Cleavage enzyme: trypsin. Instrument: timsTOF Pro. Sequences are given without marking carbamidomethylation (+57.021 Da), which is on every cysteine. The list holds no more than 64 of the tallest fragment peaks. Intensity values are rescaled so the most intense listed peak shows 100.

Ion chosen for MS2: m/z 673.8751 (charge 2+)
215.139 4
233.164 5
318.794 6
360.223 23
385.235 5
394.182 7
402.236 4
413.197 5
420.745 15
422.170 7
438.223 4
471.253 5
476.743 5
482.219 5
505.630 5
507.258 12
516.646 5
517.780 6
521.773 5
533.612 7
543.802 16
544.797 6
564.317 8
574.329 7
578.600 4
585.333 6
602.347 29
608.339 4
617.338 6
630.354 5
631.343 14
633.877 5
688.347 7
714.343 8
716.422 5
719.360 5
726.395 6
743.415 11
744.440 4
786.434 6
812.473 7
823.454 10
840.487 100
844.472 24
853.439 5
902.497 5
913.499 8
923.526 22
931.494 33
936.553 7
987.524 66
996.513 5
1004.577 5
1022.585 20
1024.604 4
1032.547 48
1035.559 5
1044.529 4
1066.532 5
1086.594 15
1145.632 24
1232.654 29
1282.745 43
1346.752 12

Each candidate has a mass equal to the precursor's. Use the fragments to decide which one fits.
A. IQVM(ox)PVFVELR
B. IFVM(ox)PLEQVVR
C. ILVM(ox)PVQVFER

Option B.

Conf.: high, 99%
Labelled peaks: 630.354 y5; 840.487 y7; 420.745 y7++; 987.524 y8; 1086.594 y9; 543.802 y9++; 617.338 y10++; 360.223 b3; 507.258 b4; 823.454 y7-NH3; 923.526 y8-CH4SO; 585.333 y10-CH4SO++; 608.339 y10-H2O++; 233.164 a2; 1346.752 p